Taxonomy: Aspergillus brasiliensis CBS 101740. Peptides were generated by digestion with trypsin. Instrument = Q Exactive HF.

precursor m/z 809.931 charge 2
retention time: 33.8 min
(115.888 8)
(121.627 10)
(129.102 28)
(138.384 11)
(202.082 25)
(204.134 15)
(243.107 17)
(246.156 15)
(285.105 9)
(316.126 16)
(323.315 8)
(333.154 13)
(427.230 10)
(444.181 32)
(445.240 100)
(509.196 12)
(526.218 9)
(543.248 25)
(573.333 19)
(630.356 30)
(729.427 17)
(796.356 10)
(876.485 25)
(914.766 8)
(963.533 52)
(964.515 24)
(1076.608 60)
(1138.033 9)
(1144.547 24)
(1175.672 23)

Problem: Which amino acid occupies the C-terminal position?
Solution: Lysine, K.

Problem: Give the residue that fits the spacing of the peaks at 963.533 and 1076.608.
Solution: With a residue mass of 113.084, leucine or isoleucine (L/I) matches the gap of 113.075.

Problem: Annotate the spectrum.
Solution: 204.134: y2, 445.240: y5, 573.333: y6, 630.356: y7, 729.427: y8, 876.485: y9, 963.533: y10, 1076.608: y11, 1175.672: y12, 202.082: b2, 316.126: b3, 444.181: b4, 543.248: b5, 129.102: y1-H2O, 427.230: y5-H2O, 526.218: b5-NH3, 243.107: int. NQ

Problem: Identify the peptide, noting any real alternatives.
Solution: SNNQVLSFVGKPGSGK
Probability correct: 0.99
Alternatives: -

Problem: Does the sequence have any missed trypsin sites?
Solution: Zero missed sites.

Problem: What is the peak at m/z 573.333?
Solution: The ion y6 accounts for m/z 573.333: the last 6 residues (KPGSGK), charge 1+.

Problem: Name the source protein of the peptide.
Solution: Nephrocystin 3-like N-terminal domain-containing protein (ASPBRDRAFT_211648, A0A1L9U3L0), residues 313 to 328.

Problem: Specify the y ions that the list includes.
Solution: y2, y5, y6, y7, y8, y9, y10, y11 and y12.